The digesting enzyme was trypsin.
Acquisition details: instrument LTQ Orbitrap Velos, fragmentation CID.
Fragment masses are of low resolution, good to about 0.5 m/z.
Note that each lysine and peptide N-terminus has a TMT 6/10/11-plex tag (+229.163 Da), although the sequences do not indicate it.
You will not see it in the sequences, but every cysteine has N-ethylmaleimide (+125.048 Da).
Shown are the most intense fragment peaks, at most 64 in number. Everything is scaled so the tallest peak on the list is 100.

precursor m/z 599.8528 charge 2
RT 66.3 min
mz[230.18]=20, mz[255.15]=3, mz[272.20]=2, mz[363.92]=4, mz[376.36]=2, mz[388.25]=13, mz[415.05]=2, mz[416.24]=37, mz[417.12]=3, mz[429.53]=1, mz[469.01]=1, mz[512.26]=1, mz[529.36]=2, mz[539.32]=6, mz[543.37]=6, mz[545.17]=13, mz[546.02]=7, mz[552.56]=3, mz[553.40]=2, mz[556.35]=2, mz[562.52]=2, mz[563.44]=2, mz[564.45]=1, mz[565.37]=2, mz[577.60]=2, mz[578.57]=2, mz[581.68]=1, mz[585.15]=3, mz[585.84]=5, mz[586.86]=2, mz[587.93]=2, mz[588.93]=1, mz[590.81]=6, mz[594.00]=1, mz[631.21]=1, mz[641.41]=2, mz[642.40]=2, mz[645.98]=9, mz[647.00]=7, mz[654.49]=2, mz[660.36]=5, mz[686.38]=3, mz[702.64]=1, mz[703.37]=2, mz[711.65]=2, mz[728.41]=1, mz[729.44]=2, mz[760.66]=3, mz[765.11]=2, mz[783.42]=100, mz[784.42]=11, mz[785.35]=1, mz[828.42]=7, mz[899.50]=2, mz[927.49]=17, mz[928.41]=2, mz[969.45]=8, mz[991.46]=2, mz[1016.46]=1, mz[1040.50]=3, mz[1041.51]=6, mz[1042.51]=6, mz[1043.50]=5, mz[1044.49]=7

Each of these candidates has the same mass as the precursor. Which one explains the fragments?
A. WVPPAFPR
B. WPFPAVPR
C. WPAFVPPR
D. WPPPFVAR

Answer: B, WPFPAVPR.

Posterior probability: 0.98
Labelled peaks: 272.20 y2+ | 539.32 y5+ | 686.38 y6+ | 783.42 y7+ | 416.24 b1+ | 660.36 b3+ | 828.42 b5+ | 927.49 b6+ | 255.15 y2-NH3+ | 388.25 a1+ | 899.50 a6+ | 590.81 p-H2O++ | 417.12 b1+ isotope | 784.42 y7+ isotope | 928.41 b6+ isotope